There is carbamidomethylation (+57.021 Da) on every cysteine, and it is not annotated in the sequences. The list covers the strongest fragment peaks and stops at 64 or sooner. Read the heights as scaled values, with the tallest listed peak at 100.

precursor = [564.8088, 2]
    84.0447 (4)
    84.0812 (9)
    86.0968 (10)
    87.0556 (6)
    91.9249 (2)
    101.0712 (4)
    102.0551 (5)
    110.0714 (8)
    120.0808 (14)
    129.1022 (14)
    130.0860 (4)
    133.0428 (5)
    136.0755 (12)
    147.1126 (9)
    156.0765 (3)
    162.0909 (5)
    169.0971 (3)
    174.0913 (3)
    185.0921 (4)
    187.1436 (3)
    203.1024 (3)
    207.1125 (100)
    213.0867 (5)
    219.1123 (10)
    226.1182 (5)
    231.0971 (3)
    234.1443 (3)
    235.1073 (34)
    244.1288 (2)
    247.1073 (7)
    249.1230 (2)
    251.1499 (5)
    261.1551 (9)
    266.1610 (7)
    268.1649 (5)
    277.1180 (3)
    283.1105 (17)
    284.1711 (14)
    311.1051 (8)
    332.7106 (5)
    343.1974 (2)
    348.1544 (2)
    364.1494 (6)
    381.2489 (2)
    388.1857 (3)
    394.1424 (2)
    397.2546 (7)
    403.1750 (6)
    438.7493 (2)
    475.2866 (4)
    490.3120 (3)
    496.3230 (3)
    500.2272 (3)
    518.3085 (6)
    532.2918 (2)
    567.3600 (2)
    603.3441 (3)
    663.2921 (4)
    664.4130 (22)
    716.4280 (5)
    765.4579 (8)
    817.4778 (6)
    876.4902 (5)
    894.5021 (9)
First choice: SFETPAVLHK (confidence 99%)
Modified residues: none; Theoretical neutral mass: 1127.5975 Da; Precursor mass error: +4.9 ppm; Intensity explained: 69%; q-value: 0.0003; Protein match: Dihydroorotase (COPRO5265_0356, B5Y7H5); Position in protein: 285-294; Neutral mass: 1127.603 Da
Fragment annotation:
* 84.0447 = imm E-H2O
* 84.0812 = imm K-NH3
* 86.0968 = imm L/I
* 102.0551 = imm E
* 110.0714 = imm H
* 120.0808 = imm F
* 129.1022 = y1-H2O
* 130.0860 = y1-NH3
* 147.1126 = y1
* 169.0971 = internal PA
* 203.1024 = internal ET-CO
* 207.1125 = a2
* 213.0867 = internal ET-H2O
* 231.0971 = internal ET
* 235.1073 = b2
* 249.1230 = internal FE-CO
* 251.1499 = internal LH
* 266.1610 = y2-H2O
* 268.1649 = internal PAV
* 277.1180 = internal FE
* 284.1711 = y2
* 332.7106 = y6++
* 364.1494 = b3
* 381.2489 = internal PAVL
* 397.2546 = y3
* 438.7493 = y8-H2O++
* 496.3230 = y4
* 518.3085 = internal PAVLH
* 567.3600 = y5
* 664.4130 = y6
* 765.4579 = y7
* 876.4902 = y8-H2O
* 894.5021 = y8
Another precursor seems to contribute: M[+15.9949]YTIQTLNK/2 at m/z 564.29, with y2 261.1551, b2 311.1051, y4 475.2866, y5 603.3441, y6 716.4280, y7 817.4778

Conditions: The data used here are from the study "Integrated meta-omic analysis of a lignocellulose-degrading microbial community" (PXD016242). Cells separated from substrate by centrifugation, bead-beating lysis, SDS-PAGE with each lane cut into 16 slices, in-gel trypsin digestion, C18 desalting; nanoLC-MS/MS on Q Exactive, 90 min gradient, data-dependent top-10, label-free quantification. Sample conditions: organism: SEM1b microbial consortium (Ruminiclostridium thermocellum, Coprothermobacter proteolyticus, Methanothermobacter thermautotrophicus and others); material: cells from culture; medium: spruce cellulose medium; time: 13 h. The digestion used trypsin. The peptide ions were fragmented by HCD; the mass spectrometer was Q Exactive.